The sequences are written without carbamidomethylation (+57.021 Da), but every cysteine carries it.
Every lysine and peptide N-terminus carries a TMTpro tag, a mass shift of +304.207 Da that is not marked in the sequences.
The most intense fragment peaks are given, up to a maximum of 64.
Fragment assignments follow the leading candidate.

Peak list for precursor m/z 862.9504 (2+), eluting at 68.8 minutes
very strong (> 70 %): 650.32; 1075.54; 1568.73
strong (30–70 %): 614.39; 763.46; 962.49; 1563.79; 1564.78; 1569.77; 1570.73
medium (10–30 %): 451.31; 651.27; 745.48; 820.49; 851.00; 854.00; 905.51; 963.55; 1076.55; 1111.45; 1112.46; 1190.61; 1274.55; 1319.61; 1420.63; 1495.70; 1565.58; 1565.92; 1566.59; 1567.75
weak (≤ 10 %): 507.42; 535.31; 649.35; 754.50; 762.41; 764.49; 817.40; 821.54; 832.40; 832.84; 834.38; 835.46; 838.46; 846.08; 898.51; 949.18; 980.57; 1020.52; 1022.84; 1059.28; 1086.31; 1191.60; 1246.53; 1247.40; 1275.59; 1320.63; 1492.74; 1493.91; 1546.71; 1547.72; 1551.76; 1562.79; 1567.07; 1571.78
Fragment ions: y1 at 451.31 | y2 at 614.39 | y3 at 745.48 | y4 at 905.51 | y5 at 962.49 | y6 at 1075.54 | y7 at 1190.61 | y8 at 1319.61 | b2 at 535.31 | b3 at 650.32 | b4 at 763.46 | b5 at 820.49 | b6 at 980.57 | b7 at 1111.45 | b8 at 1274.55 | a2 at 507.42 | a8 at 1246.53 | parent-H2O(2+) at 854.00 | b3 13C at 651.27 | b4 13C at 764.49 | b5 13C at 821.54 | y5 13C at 963.55 | y6 13C at 1076.55 | b7 13C at 1112.46 | y7 13C at 1191.60 | b8 13C at 1275.59 | y8 13C at 1320.63
Best match: TEDLGCMYK (secure, 99%)
Mods: only the fixed ones | Chemical formula: C62[13C]14H123N13[15N]4O23S2 | Monoisotopic mass: 1723.8770 Da | Precursor mass error: +5.3 ppm | Cleavages seen: 8 of 8 | Residues whose order the peaks leave open: none

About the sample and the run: This sample is of Macaca mulatta origin. Cleavage enzyme: trypsin. Instrument = Orbitrap Fusion. Expect fragment mass errors of up to 0.5 m/z.